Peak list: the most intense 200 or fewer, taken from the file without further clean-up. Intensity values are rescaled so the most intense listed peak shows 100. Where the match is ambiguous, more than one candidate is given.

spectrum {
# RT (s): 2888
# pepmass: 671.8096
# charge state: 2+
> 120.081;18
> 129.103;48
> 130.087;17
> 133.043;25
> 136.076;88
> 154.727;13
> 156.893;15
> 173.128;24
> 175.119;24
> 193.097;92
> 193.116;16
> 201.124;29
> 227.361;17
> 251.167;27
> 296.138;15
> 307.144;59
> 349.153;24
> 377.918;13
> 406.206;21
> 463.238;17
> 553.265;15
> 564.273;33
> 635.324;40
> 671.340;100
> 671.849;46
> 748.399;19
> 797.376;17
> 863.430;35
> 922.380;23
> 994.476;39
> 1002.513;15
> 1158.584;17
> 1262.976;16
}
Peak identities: 193.097 is a2, 136.076 is Y immonium, 307.144 is y2, 129.103 is y1-H2O, 635.324 is y6, 994.476 is y9, 863.430 is y8, 564.273 is y5, 133.043 is C(cam) immonium, 349.153 is b3, 406.206 is y3, 748.399 is y7, 463.238 is y4, 130.087 is y1-NH3, 553.265 is y10-NH3++
Rank 1: GYQMDLATGVC[Carbamidomethyl]K
Confidence in the match: 99%
Theoretical neutral mass: 1341.6057 Da; Mass error: -0.8 ppm; Bond coverage: 8 of 11; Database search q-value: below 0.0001; Protein: Very low-density lipoprotein receptor (VLDLR, P98155); Protein positions: 424-435; Protein's organism: Homo sapiens; Neutral mass: 1341.605 Da; Order not shown by the fragments: G1-Q3, C11-K12

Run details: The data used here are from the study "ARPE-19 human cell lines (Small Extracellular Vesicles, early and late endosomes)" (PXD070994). Organism: Homo sapiens. Conditions of this sample: strain: ARPE-19; material: late endosomes; genotype: wild type. Digestion protease: trypsin. The spectra were recorded on Q Exactive HF.